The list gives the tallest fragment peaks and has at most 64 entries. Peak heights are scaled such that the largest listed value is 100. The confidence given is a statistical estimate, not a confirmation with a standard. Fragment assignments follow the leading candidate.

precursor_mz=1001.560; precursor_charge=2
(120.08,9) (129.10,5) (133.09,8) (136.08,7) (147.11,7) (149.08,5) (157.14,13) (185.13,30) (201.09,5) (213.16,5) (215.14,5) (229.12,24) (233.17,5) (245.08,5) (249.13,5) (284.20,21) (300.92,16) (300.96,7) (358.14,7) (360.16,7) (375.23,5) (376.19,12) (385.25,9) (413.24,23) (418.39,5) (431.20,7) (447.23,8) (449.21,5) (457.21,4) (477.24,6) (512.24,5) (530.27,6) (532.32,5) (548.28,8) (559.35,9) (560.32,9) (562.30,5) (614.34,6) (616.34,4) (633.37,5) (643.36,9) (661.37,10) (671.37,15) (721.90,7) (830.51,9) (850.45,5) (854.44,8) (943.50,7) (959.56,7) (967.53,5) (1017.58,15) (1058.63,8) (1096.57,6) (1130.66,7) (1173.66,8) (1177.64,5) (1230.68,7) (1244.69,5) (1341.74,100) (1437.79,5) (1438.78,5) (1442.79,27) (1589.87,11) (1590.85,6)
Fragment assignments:
y1 147.11
y3 375.23
y5 559.35
y8 830.51
y9 959.56
y10 1058.63
y11 1173.66
y12 1244.69
y13 1341.74
y13 2+ 671.37
y14 1442.79
y14 2+ 721.90
y15 1589.87
b2 185.13
b3 284.20
b4 413.24
b5 560.32
b6 661.37
y1-H2O 129.10
y12-NH3 2+ 614.34
b6-H2O 643.36
a2 157.14
a4 385.25
a5 532.32
a6 633.37
internal IV 213.16
internal VE 229.12
internal FT 249.13
internal VEF 376.19
internal VEFT 477.24
internal PADVE 512.24
imm. F 120.08
Call: AIVEFTPADVESALALEVK, high, 99%
Mods: none
Chemical formula: C91H148N20O30
Matched intensity: 67%
Bonds covered: 13 of 18
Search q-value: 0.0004
Protein match: Elongation factor Ts (tsf, A0A9Q3T072)
Residues whose order the peaks leave open: A1-I2, S12-L14, A15-L16, E17-V18

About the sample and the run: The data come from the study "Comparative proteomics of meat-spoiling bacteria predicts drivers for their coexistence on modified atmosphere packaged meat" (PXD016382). Protease used: trypsin. Fragmentation by HCD; spectra measured on Q Exactive HF-X.